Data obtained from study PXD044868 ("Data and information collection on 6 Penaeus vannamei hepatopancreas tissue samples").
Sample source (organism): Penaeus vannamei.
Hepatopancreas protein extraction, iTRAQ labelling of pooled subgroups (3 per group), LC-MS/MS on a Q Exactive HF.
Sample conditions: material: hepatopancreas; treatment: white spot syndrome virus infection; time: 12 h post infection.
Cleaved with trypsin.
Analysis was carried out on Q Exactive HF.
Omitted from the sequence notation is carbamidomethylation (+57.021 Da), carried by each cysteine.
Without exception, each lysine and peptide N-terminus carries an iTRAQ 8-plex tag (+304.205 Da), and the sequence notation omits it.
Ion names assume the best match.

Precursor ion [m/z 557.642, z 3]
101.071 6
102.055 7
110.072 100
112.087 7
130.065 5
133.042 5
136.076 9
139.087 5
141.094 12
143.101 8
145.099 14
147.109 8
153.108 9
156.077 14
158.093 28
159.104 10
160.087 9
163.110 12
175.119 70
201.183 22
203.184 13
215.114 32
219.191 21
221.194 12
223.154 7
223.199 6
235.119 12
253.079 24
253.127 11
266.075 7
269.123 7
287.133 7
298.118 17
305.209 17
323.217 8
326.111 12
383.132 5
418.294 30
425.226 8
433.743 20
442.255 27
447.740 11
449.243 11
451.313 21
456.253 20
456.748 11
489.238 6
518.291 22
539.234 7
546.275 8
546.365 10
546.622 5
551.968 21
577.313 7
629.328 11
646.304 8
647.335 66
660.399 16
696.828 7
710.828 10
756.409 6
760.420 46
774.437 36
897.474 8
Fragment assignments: {"101.071": "imm. Q", "102.055": "imm. E", "110.072": "imm. H", "112.087": "imm. R-NH3", "158.093": "y1-NH3", "175.119": "y1", "287.133": "y2-NH3", "418.294": "b1", "447.740": "b5-NH3++", "449.243": "y7++", "456.253": "b5++", "518.291": "y4", "551.968": "p-NH3+++", "577.313": "b7++", "629.328": "y5-H2O", "647.335": "y5", "660.399": "b3", "760.420": "y6", "774.437": "b4", "897.474": "y7"}
Suggested sequence: LQNNHIETLER
Probability correct: 99%
Modifications: only the fixed ones
Species: Penaeus vannamei